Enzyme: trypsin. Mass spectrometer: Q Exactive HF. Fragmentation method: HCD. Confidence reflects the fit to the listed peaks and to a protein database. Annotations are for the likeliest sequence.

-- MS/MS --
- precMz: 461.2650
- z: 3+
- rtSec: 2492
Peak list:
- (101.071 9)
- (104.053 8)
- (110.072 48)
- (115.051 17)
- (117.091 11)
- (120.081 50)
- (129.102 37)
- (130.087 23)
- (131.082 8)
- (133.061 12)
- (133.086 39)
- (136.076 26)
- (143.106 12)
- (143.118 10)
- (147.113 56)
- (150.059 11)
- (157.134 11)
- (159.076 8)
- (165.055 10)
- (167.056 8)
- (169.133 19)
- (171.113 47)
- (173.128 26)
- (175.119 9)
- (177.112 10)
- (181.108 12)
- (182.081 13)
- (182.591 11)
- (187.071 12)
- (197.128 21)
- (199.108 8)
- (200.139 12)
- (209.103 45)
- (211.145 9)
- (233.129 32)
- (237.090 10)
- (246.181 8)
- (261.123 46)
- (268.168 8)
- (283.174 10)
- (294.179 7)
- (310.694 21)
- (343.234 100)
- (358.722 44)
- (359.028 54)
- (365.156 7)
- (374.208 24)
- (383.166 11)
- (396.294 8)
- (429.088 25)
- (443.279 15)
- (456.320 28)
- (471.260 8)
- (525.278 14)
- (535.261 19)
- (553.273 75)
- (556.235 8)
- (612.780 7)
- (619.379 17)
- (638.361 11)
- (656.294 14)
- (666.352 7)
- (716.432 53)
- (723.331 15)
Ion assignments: 147.113 (y1), 246.181 (y2), 343.234 (y3), 456.320 (y4), 619.379 (y5), 716.432 (y6), 358.722 (y6(2+)), 209.103 (b2), 383.166 (b4), 553.273 (b6), 666.352 (b7), 129.102 (y1-18), 130.087 (y1-17), 365.156 (b4-18), 535.261 (b6-18), 181.108 (a2), 525.278 (a6), 638.361 (a7), 131.082 (internal AS-28), 143.118 (internal LG-28), 159.076 (internal AS), 169.133 (internal PV-28), 171.113 (internal LG), 197.128 (internal PV), 211.145 (internal LP), 233.129 (internal PY-28), 261.123 (internal PY), 268.168 (internal GLP), 374.208 (internal LPY), 471.260 (internal PYLP), 110.072 (Imm-H), 136.076 (Imm-Y)
Proposed peptides: {"HASSLGLPYLPVK": "confident"}
Modified residues: none
Mass error: -2.4 ppm
Explained intensity: 64%
Backbone bonds with an ion: 9 of 12
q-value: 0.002
Observed mass: 1380.773 Da
Termini: one end was not made by the enzyme
Order not fixed by the main ion series: H1-A2, L5-G6